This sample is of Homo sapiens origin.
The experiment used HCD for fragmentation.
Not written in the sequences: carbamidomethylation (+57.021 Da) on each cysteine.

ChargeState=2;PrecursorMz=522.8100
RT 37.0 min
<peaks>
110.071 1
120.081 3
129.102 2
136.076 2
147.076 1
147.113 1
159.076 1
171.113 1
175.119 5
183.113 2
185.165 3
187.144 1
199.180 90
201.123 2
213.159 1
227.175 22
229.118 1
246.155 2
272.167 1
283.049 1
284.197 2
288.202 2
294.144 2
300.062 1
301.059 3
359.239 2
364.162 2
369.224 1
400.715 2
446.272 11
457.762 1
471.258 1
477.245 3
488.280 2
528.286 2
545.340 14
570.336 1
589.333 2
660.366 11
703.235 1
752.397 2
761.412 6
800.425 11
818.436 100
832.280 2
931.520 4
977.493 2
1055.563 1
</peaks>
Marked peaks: y8 818.436 | a2 199.180 | b2 227.175 | y5 545.340 | y8-H2O 800.425 | y4 446.272 | y6 660.366 | y7 761.412 | y1 175.119 | y9 931.520 | y8-H2O++ 400.715 | b3 284.197 | y2 246.155 | SL internal 201.123 | SL-H2O internal 183.113 | y3 359.239 | GT internal 159.076 | IG internal 171.113
Top candidate: LIGTDVSLAR
Match probability: 0.90
Next best: none
Calculated mass: 1043.5975 Da
Mass error: +7.6 ppm
Share of listed intensity explained: 85%
Source protein: DDB1- and CUL4-associated factor 1 (DCAF1, Q9Y4B6)
Neutral mass: 1043.605 Da